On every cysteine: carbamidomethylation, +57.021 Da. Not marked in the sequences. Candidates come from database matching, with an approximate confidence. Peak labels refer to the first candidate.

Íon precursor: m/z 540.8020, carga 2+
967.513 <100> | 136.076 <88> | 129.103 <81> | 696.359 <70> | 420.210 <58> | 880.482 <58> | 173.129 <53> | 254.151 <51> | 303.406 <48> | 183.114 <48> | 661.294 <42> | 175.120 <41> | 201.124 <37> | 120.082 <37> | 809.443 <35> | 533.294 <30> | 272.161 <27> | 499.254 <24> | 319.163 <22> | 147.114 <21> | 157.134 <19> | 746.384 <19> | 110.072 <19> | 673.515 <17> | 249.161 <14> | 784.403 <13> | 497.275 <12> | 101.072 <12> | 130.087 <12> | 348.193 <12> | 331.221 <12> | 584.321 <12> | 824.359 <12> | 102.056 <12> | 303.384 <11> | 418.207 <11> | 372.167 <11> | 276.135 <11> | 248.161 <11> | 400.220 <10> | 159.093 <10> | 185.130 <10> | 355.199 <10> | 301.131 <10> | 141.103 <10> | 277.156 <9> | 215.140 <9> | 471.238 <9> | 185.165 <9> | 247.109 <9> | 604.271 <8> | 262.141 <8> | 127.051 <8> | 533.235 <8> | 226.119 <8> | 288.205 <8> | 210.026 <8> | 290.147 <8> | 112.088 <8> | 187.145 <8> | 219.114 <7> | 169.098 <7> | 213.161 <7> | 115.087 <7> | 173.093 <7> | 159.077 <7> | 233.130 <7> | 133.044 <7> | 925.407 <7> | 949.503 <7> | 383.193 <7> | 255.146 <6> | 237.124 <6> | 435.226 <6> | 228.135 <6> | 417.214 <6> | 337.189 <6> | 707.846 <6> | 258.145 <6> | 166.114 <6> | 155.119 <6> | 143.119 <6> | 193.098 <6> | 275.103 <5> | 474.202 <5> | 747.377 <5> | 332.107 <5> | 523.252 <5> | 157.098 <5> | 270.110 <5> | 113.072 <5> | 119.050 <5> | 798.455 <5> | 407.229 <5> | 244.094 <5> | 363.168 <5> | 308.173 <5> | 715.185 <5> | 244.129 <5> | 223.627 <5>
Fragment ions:
  147.114 y1+
  262.141 y2+
  319.163 y3+
  420.210 y4+
  533.294 y5+
  696.359 y6+
  809.443 y7+
  880.482 y8+
  967.513 y9+
  201.124 b2+
  272.161 b3+
  129.103 y1-H2O+
  130.087 y1-NH3+
  244.129 y2-H2O+
  258.145 y5-H2O++
  949.503 y9-H2O+
  183.114 b2-H2O+
  254.151 b3-H2O+
  173.129 a2+
  157.134 internal-AL-CO
  159.077 internal-SA
  185.130 internal-AL
  187.145 internal-IT-CO
  215.140 internal-IT
  249.161 internal-LY-CO
  277.156 internal-LY
  348.193 internal-ALY
  435.226 internal-SALY
  136.076 Imm-Y
Best match: ISALYITGDK - very strong, 99%
Modifications: none | Chemical formula: C49H81N11O16 | Mass error: +2.9 ppm | Bonds covered: 9 of 9 | Precursor neutral mass: 1079.589 Da | Order taken from the database: none

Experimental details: Sample: Drosophila melanogaster. Protein digestion was performed with trypsin. Ions fragmented via HCD.